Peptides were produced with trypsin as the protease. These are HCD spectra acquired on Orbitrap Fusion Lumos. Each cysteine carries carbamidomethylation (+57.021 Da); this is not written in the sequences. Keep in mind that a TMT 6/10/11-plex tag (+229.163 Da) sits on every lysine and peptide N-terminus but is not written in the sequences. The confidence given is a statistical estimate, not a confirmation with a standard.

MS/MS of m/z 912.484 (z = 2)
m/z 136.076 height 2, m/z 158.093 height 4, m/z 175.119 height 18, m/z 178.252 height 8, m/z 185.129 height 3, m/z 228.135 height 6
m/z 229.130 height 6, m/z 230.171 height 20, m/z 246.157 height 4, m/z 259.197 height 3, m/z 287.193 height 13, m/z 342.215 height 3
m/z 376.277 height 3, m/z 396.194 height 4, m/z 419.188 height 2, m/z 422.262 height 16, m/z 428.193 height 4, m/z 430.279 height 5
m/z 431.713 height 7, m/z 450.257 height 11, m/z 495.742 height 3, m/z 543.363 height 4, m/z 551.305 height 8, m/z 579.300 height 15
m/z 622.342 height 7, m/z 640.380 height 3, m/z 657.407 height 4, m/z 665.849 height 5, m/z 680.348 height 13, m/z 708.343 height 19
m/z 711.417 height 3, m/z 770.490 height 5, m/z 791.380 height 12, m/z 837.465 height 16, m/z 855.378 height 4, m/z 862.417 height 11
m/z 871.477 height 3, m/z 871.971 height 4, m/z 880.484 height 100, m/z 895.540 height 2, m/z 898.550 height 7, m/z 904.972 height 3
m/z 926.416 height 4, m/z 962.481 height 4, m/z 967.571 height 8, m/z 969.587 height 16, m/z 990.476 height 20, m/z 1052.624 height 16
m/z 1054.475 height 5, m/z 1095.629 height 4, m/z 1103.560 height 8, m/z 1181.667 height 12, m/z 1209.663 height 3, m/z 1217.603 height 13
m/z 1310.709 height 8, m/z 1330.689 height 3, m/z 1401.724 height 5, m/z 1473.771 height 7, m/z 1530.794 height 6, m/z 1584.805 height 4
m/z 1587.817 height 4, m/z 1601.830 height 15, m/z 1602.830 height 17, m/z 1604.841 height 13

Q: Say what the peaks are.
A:
136.076  Imm-Y
158.093  y1-NH3
175.119  y1
229.130  y2-NH3
230.171  cleaved tag
246.157  y2
259.197  a1
287.193  b1
342.215  y3-NH3
422.262  a2
430.279  y4
450.257  b2
543.363  y5
551.305  a3
579.300  b3
640.380  y6-NH3
657.407  y6
680.348  a4
708.343  b4
770.490  y7
791.380  b5-CH4SO
855.378  b5
862.417  b6-CH4SO
880.484  precursor-CH4SO 2+
898.550  y8
926.416  b6
969.587  y9
990.476  b7-CH4SO
1052.624  y10-CH4SO
1054.475  b7
1103.560  b8-CH4SO
1181.667  y11-CH4SO
1217.603  b9-CH4SO
1310.709  y12-CH4SO
1330.689  b10-CH4SO
1401.724  b11-CH4SO
1473.771  y13-CH4SO

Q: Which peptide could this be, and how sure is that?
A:
1. GYEEM[+15.9949]AQLNLAIAR (confidence 0.99)